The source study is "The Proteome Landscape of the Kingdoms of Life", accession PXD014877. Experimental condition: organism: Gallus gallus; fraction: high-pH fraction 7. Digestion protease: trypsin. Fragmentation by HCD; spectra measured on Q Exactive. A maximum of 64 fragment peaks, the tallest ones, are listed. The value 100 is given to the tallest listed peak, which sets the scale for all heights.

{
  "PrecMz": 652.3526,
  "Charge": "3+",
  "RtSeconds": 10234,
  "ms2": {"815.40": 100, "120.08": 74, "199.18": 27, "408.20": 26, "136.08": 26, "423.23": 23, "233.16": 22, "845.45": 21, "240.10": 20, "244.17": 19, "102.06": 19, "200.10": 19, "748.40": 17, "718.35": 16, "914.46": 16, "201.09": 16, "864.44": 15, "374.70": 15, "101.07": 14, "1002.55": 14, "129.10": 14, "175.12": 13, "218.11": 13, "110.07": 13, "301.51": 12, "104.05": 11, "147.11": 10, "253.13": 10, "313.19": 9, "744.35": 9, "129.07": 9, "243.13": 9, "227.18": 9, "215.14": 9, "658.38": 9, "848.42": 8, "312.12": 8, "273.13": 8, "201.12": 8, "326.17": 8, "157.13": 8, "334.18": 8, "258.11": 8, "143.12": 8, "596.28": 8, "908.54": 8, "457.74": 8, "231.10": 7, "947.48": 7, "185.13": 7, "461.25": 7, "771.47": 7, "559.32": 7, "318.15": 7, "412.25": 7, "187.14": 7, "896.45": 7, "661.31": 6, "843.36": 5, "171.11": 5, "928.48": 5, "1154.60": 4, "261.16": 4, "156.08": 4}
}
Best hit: M(+15.99)GLPEVTIGLLPGAEGTQR (confidence 0.90)
Monoisotopic mass: 1954.0194 Da
Precursor mass error: +8.5 ppm
Matched intensity: 33%
Bond coverage: 9 of 18
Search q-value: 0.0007
Taxon: Gallus gallus
Neutral mass: 1954.036 Da
Assigned peaks:
mz,ion
101.07,imm Q
102.06,imm E
104.05,imm M
175.12,y1
240.10,internal GAE-H2O
258.11,internal GAE
318.15,b3
326.17,internal PEV
408.20,y8²⁺
461.25,y4
661.31,y6
718.35,y7
744.35,b7
815.40,y8
896.45,b9-H2O
914.46,b9
928.48,y9